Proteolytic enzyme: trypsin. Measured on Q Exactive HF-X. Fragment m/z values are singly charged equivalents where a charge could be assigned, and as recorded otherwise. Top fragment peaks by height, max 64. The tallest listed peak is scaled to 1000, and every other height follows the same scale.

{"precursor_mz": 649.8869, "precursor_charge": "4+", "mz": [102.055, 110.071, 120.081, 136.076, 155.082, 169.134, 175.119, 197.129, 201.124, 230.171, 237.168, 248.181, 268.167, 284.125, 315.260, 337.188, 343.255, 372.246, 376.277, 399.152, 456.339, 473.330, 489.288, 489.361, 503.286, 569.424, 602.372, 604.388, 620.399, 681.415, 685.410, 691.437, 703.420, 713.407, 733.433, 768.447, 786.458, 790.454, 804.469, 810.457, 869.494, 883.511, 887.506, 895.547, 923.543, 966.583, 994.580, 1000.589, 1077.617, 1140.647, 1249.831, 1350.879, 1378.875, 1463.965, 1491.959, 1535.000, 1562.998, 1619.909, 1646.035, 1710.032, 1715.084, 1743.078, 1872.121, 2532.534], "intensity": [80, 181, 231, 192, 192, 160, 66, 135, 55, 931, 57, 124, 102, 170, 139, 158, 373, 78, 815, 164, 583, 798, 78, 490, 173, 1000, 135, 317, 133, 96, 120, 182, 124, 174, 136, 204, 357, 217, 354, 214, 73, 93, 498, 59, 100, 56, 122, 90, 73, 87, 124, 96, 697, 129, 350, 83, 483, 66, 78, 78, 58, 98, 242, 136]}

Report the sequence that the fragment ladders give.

In neutral form, the 4+ precursor at m/z 649.8869 has a mass of 2595.518 Da.

y ladder as read from the C-terminus, with water plus a proton (19.018) as the base:
y1 376.277: +357.259 = K(+229.16)
y2 489.361: +113.084 = L/I
y3 604.388: +115.027 = D
y4 733.433: +129.045 = E
y5 790.454: +57.021 = G
y6 887.506: +97.052 = P
From the last y ion to the intact peptide (MH+): 1709.02 = a gap (residues unknown)

We read the b series from the N-terminus, starting from a proton (1.007):
b1 343.255: +342.248 = L/I with the terminal +229.16
b2 456.339: +113.084 = L/I
b3 569.424: +113.085 = L/I
b? 1249.831: +680.407 = a gap (residues unknown)
b? 1378.875: +129.044 = E
b? 1491.959: +113.084 = L/I
b? 1562.998: +71.039 = A
b? 1710.032: +147.034 = M(+15.99)

Together the steps give [TMT6plex]-LLL{680.407}ELAM[Oxidation]PGEDLK[TMT6plex], with each open stretch written as its mass. L is written for L/I.

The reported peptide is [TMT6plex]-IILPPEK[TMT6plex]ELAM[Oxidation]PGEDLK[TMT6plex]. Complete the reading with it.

Gap 680.407 -> PPEK[TMT6plex] (680.406)
The peptide's calculated mass is 2595.517 Da.

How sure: near certain
Interpreted peaks: 376.277 [y1], 489.361 [y2], 604.388 [y3], 733.433 [y4], 790.454 [y5], 887.506 [y6], 343.255 [b1], 456.339 [b2], 569.424 [b3], 1249.831 [b7], 1378.875 [b8], 1491.959 [b9], 1562.998 [b10], 1710.032 [b11], 869.494 [y6-H2O], 1646.035 [b11-CH4SO], 1743.078 [b12-CH4SO], 923.543 [b13-H2O++], 315.260 [a1], 1350.879 [a8], 1463.965 [a9], 1535.000 [a10], 155.082 [internal PG], 284.125 [internal PGE], 399.152 [internal PGED], 681.415 [internal PPEK[TMT6plex]], 713.407 [internal PEK[TMT6plex]E], 810.457 [internal PPEK[TMT6plex]E], 102.055 [imm. E], 230.171 [cleaved tag]